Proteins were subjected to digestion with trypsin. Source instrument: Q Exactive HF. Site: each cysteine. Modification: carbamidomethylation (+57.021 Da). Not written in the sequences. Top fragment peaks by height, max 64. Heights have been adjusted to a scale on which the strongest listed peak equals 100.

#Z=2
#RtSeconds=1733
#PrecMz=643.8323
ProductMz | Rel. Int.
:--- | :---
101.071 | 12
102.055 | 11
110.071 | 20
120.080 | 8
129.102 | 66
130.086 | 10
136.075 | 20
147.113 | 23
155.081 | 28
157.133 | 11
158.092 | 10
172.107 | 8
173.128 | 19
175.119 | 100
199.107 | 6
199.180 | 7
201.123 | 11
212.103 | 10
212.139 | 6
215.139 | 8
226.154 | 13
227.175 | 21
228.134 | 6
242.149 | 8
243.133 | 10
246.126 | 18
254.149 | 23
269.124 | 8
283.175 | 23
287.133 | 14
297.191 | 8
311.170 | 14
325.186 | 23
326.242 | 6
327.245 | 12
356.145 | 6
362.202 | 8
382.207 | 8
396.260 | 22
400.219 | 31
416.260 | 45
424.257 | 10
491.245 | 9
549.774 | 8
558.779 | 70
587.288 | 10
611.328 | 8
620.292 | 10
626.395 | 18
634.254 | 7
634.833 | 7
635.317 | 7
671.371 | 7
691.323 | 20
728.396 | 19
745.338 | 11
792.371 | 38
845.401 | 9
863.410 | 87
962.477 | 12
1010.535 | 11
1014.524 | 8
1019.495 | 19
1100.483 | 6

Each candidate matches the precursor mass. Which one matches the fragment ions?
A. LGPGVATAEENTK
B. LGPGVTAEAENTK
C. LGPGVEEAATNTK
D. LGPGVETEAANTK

Candidate A: LGPGVATAEENTK. Ion matches (b and y): 13 for A, 11 for B, 9 for C and 9 for D.

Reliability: 99%
Ions assigned:
102.055,imm(E)
129.102,y(1)-H2O+
130.086,y(1)-NH3+
147.113,y(1)+
212.103,internal GPG
228.134,internal GVA
254.149,internal PGV
297.191,a(4)+
311.170,internal GPGV
325.186,b(4)+
362.202,y(3)+
396.260,a(5)+
424.257,b(5)+
491.245,y(4)+
549.774,y(11)-H2O++
558.779,y(11)++
587.288,y(12)++
620.292,y(5)+
634.833,prec-H2O++
635.317,prec-NH3++
691.323,y(6)+
792.371,y(7)+
845.401,y(8)-H2O+
863.410,y(8)+
962.477,y(9)+
1019.495,y(10)+